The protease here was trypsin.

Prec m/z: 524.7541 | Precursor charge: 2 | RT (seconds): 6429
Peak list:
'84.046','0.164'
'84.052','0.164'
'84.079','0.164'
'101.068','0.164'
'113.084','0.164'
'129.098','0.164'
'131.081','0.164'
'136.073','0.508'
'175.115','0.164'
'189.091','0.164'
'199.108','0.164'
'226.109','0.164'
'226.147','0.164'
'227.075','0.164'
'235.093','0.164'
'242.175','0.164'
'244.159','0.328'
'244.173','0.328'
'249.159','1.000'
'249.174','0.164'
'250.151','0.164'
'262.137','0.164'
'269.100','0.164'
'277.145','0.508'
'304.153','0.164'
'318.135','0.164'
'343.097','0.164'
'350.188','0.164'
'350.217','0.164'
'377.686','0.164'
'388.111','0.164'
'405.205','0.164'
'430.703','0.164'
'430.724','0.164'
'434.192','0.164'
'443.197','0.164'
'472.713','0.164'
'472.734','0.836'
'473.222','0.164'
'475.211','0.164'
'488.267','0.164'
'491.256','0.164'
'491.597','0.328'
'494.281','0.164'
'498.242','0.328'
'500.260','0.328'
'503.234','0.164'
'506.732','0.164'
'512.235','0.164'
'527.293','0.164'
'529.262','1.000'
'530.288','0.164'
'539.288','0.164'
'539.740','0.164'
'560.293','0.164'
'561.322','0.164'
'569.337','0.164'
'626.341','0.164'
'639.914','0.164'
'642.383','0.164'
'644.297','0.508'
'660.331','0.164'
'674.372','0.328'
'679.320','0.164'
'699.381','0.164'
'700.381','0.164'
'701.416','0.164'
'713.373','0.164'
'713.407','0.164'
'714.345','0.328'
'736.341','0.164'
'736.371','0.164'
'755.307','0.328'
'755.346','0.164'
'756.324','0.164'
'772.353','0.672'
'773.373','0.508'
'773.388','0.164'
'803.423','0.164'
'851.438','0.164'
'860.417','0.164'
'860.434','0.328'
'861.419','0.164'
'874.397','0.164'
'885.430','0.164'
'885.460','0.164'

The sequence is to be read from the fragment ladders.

The precursor, m/z 524.7541 with charge state 2+, has neutral mass 1047.494 Da.

y ions read from the C-terminal end; the starting point is water plus a proton (19.018):
y1 175.115: +156.097 = R
y2 304.153: +129.038 = E
y4 529.262: +225.109 = possibly P + Q (order not shown)
y5 644.297: +115.035 = D
y6 772.353: +128.056 = Q
y7 885.430: +113.077 = L/I
Delta mass, final y ion to intact peptide (MH+): 163.07 = Y

b fragments, read from the N-terminus, starting with one proton (1.007):
b2 277.145: +276.138 = possibly L/I + Y (order not shown)
b3 405.205: +128.060 = Q
b? 874.397: +469.192 = an unassigned stretch
Between the last b ion and the whole peptide (MH+ - H2O): 156.09 = R

These singly charged ions give only part of the sequence: YLQD<gap 225.109>ER. I and L are not distinguished.

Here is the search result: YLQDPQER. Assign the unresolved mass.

PQ accounts for the 225.109 gap (calc. 225.111).
Peptide mass: 1047.499 Da (calculated).

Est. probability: 99%
Peak annotations: 175.115 = y_1, 304.153 = y_2, 529.262 = y_4, 644.297 = y_5, 772.353 = y_6, 885.430 = y_7, 277.145 = b_2, 405.205 = b_3, 874.397 = b_7, 512.235 = y_4-NH3, 755.346 = y_6-NH3, 377.686 = y_6-H2O++, 136.073 = a_1, 249.159 = a_2, 101.068 = imm(Q)